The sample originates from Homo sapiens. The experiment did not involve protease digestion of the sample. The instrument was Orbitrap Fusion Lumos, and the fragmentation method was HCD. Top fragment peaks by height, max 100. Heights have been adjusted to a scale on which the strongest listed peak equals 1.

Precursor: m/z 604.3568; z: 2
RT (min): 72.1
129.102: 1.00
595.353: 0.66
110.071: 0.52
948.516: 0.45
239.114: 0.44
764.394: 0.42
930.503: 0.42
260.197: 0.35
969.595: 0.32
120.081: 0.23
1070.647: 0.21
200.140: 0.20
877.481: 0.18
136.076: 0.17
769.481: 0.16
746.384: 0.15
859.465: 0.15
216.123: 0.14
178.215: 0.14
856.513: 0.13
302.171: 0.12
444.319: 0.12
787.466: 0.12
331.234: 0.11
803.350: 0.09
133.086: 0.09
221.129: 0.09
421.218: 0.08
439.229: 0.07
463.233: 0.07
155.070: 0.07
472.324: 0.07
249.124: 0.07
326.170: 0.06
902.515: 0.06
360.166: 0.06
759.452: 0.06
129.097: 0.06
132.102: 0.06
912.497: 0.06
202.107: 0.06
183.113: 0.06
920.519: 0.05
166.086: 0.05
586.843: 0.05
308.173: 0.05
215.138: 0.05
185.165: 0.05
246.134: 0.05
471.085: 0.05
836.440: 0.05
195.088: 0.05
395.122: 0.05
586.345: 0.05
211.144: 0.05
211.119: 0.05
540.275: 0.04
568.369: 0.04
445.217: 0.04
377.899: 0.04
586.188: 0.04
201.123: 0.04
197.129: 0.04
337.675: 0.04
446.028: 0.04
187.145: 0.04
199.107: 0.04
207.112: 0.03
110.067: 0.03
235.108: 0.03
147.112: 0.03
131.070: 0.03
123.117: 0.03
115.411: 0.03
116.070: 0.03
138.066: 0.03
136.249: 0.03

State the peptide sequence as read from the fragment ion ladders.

Converting the precursor at m/z 604.3568 (2+) to neutral mass gives 1206.699 Da.

y ions, from the C-terminus, starting at water plus a proton (19.018):
y1 132.102: +113.084 = L/I
y2 260.197: +128.095 = K
y3 331.234: +71.037 = A
y4 444.319: +113.085 = L/I
y 769.481: +325.162 = an unassigned stretch
y 856.513: +87.032 = S
y 969.595: +113.082 = L/I
y 1070.647: +101.052 = T
From the last y ion to the intact peptide (MH+): 137.06 = H

b ladder as read from the N-terminus, with a proton (1.007) as the base:
b2 239.114: +238.107 = possibly H + T
b4 439.229: +200.115 = possibly L/I + S, or T + V
b 764.394: +325.165 = an unassigned stretch
b 877.481: +113.087 = L/I
b 948.516: +71.035 = A
What remains between the final b ion and the whole peptide (MH+, less water)? 241.18 = possibly K + L/I

The steps fix HTLS<gap 325.165>LAKL, where a mass stands for residues that they leave open. L is written for L/I.

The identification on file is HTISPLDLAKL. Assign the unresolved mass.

325.165: PLD, 325.164 by calculation
Its calculated mass is 1206.697 Da, and the precursor gives 1206.699.

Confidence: very strong, 99%
What each peak is: immonium H 110.071, y1 132.102, IS-H2O internal 183.113, TI-CO internal 187.145, TI-H2O internal 197.129, AK internal 200.140, IS internal 201.123, a2 211.119, PL internal 211.144, TI internal 215.138, b2 239.114, y2 260.197, TIS internal 302.171, PLD internal 326.170, y3 331.234, b4-H2O 421.218, b4 439.229, y4 444.319, precursor-H2O++ 595.353, b7-H2O 746.384, b7 764.394, y7 769.481, y8 856.513, b8-H2O 859.465, b8 877.481, a9 920.519, b9-H2O 930.503, b9 948.516, y9 969.595, y10 1070.647